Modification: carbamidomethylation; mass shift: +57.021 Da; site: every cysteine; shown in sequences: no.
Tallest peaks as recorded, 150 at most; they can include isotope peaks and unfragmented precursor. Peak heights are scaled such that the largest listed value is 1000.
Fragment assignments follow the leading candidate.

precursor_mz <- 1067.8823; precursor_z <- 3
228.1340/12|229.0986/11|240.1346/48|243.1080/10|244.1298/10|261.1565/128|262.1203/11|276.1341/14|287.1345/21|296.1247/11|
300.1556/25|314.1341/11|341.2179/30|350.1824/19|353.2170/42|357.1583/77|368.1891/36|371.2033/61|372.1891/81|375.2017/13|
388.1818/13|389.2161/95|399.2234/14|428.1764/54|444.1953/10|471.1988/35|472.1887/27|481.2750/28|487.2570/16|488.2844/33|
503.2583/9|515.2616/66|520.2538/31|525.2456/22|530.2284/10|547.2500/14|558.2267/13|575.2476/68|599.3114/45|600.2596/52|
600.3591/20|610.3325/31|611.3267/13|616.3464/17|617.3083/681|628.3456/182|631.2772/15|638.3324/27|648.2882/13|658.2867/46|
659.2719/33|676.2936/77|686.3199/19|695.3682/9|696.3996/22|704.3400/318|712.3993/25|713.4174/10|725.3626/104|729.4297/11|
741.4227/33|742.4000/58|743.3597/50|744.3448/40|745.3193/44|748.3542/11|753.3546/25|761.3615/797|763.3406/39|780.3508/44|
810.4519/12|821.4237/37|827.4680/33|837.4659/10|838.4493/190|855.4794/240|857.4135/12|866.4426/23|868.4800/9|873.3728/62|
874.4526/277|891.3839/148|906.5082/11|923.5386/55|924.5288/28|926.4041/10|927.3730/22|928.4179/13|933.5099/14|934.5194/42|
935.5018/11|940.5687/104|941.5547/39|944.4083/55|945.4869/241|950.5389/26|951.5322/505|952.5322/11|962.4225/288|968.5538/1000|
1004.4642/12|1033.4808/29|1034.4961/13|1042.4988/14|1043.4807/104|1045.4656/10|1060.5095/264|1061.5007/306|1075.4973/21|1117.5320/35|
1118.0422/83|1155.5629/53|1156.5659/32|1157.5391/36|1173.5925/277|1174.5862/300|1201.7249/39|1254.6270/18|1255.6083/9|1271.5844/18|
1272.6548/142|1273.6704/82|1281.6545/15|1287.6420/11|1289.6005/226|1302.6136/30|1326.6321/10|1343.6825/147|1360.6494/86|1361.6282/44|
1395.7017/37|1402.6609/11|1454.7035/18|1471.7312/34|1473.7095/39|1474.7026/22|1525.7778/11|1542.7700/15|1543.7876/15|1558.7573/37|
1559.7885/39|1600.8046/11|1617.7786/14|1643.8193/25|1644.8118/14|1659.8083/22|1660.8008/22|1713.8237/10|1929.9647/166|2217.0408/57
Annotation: b8 (968.5538), y7 (761.3615), y5 (617.3083), b8-NH3 (951.5322), y6 (704.3400), y11 iso1 (1174.5862), y11 (1173.5925), y8 (874.4526), y10 (1060.5095), y9 (945.4869), b7 (855.4794), b7-NH3 (838.4493), b5 (628.3456), b17 (1929.9647), y13 (1343.6825), y12 (1272.6548), y2 (261.1565), y10-NH3 (1043.4807), b6-NH3 (725.3626), y3 (389.2161), y21++ iso1 (1118.0422), y3-NH3 (372.1891), PMQ internal (357.1583), PSENFT internal (676.2936), PSENF internal (575.2476), b4 (515.2616), y3-H2O (371.2033), b6 (742.4000), y21-NH3 (2217.0408), PSEN internal (428.1764), y11-H2O (1155.5629), y7-H2O (743.3597), b2 (240.1346), y7-NH3 (744.3448), y16-H2O++ (821.4237), b12 (1395.7017), b3 (368.1891), y21++ (1117.5320), PMQN internal (471.1988), y14 (1471.7312), FINL internal (488.2844), y11-H2O iso1 (1156.5659), y4 (520.2538), b5-H2O (610.3325), INL internal (341.2179), b8-H2O (950.5389), LDA internal (300.1556), b14 (1643.8193), y16 (1659.8083), y16 iso1 (1660.8008), SQA internal (287.1345), y6-H2O (686.3199), b3-H2O (350.1824), y12-H2O (1254.6270), y14-NH3 (1454.7035), b13 (1542.7700), b14 iso1 (1644.8118), QF internal (276.1341), y10-H2O (1042.4988), AVLD internal (399.2234), TSQA internal (388.1818), b5-NH3 (611.3267), FIN internal (375.2017), IN internal (228.1340), y8-NH3 (857.4135), NF internal (262.1203), PSE-H2O internal (296.1247), b13-NH3 (1525.7778), PSE internal (314.1341), b8-NH3 iso1 (952.5322), PM internal (229.0986), y24++ (1287.6420), y2-NH3 (244.1298), QN internal (243.1080), b15-NH3 (1713.8237), b7-H2O (837.4659), QFIN internal (503.2583)
Assignment: [Gln->pyro-Glu]-QKQFINLIPSENFTSQAVLDALGSPMQNK
Confidence in the match: 0.99
Modified residues: cyclisation to pyroglutamate on the N-terminus | Molecular formula: C142H225N37O45S | Error: +2.3 ppm | Explained intensity: 73% | Cleavages seen: 23 of 28 | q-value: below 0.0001 | Protein: Serine hydroxymethyltransferase (SMACR_07643, A0A8S8ZYD5) | Protein's organism: Sordaria macrospora | Order not fixed by the main ion series: Q1-K2, P9-N12, N28-K29

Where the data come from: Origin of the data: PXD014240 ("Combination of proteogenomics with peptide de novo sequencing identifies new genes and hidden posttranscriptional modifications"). Source species: Sordaria macrospora. The sample was digested using trypsin.